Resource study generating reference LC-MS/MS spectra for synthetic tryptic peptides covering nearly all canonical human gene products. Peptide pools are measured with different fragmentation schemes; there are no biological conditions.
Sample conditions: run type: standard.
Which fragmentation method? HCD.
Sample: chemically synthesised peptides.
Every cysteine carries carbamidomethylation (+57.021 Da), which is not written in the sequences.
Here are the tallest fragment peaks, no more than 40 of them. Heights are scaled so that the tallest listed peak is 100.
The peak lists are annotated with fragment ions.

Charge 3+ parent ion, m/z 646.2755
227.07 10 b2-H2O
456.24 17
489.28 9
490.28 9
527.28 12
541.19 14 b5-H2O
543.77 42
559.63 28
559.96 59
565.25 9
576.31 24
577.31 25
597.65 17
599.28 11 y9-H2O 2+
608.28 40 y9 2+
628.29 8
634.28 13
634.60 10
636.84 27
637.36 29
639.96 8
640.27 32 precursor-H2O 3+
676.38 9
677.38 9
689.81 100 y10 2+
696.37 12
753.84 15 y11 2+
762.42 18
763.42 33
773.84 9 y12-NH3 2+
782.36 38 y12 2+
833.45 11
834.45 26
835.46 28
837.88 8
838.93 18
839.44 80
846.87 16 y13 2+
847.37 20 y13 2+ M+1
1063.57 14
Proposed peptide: EDEGQYECHVTEWVR
How sure: fairly confident, 90%
PTMs: only the fixed ones | Elemental formula: C82H117N23O30S | Precursor error: -0.6 ppm | Matched intensity: 33%